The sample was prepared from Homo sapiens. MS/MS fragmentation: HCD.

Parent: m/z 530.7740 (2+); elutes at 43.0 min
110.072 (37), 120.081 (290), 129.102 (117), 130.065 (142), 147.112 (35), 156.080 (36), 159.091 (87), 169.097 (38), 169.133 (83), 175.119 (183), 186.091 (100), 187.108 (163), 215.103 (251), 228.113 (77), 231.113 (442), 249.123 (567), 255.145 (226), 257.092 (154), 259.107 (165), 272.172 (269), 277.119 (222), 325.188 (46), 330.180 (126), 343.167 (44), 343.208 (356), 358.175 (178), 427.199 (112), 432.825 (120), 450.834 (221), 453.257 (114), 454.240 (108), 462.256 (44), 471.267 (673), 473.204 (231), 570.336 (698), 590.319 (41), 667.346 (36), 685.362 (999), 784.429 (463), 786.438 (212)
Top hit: EFVDVQAPR
Match confidence: very high
Monoisotopic mass: 1059.5349 Da
Mass error: -1.4 ppm
Matched intensity: 73%
Cleavages seen: 7 of 8
Protein: Regulator of G-protein signaling 8 (RGS8, P57771)
Residues: 111-119
Stretches of unproven order: E1-F2
Fragment assignments:
120.081 immonium F
169.097 internal-AP
175.119 y1
187.108 internal-VD-CO
215.103 internal-VD
249.123 a2
255.145 y2-NH3
259.107 b2-H2O
272.172 y2
277.119 b2
343.208 y3
358.175 b3-H2O
453.257 y4-H2O
454.240 y4-NH3
471.267 y4
473.204 b4-H2O
570.336 y5
667.346 y6-H2O
685.362 y6
784.429 y7